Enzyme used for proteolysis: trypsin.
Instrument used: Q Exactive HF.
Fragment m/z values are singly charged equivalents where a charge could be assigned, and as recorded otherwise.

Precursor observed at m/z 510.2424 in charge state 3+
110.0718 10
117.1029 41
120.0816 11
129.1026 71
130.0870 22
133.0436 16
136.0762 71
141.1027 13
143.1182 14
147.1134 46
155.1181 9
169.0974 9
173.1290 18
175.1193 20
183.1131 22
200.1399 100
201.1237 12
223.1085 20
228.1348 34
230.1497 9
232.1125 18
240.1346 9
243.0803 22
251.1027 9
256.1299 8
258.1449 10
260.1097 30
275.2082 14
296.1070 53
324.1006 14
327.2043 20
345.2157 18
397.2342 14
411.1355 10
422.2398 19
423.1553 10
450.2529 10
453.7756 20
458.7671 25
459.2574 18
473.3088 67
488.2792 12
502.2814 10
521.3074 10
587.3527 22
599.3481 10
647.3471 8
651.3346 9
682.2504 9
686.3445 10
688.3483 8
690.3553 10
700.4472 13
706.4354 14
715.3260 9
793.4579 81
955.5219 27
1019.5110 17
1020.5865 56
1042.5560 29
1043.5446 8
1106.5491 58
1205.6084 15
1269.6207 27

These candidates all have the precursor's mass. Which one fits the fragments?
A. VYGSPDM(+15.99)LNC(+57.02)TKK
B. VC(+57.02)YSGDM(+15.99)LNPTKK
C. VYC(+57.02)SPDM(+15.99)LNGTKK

Chosen: B (VC(+57.02)YSGDM(+15.99)LNPTKK).

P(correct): 99%
What each peak is: 136.0762 is immonium Y | 129.1026 is y1-H2O+ | 473.3088 is y4+ | 1106.5491 is y10+ | 147.1134 is y1+ | 260.1097 is b2+ | 1042.5560 is y10-CH4SO+ | 1269.6207 is y11+ | 955.5219 is y9-CH4SO+ | 587.3527 is y5+ | 130.0870 is y1-NH3+ | 327.2043 is int(PTK) | 232.1125 is a2+ | 1019.5110 is y9+ | 133.0436 is immonium C(cam) | 275.2082 is y2+ | 411.1355 is int(C(+57.02)YS) | 682.2504 is b6+ | 715.3260 is y12++